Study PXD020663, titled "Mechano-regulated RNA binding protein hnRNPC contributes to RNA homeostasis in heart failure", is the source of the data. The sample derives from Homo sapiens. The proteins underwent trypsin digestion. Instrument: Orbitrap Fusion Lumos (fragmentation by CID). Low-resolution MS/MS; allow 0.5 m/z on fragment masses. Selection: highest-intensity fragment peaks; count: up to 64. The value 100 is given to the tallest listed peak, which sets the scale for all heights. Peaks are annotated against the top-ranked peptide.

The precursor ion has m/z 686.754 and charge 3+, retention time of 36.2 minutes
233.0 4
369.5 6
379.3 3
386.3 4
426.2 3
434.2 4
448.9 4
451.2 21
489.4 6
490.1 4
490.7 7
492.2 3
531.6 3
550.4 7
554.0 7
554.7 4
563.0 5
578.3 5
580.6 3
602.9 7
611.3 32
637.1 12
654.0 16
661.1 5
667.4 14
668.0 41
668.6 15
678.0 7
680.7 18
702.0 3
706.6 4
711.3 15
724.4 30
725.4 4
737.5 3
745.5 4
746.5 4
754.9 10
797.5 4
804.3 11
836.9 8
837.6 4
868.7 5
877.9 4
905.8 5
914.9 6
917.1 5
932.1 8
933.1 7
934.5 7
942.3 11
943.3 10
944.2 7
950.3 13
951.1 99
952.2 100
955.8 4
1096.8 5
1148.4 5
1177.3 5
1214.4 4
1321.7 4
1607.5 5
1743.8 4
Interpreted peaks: 668.0 (b6^2) | 611.3 (b5^2) | 724.4 (y4) | 451.2 (y1) | 680.7 (precursor-H2O^3) | 711.3 (b7^2) | 637.1 (y3) | 804.3 (b9^2) | 754.9 (b8^2) | 934.5 (y6-NH3) | 550.4 (y2) | 661.1 (y9^2) | 434.2 (y1-NH3) | 725.4 (y4 M+1) | 837.6 (y5) | 1321.7 (y9) | 426.2 (b2^2) | 737.5 (b1)
Match: (+304.21)-K(+304.21)NQQNISSVK(+304.21) [0.99]
Chemical formula: C71[13C]21H159N19[15N]6O26; Bond coverage: 7 of 9; Protein match: Nebulette (NEBL, O76041); Residues: 616-625; Taxon: Homo sapiens; Neutral mass: 2057.240 Da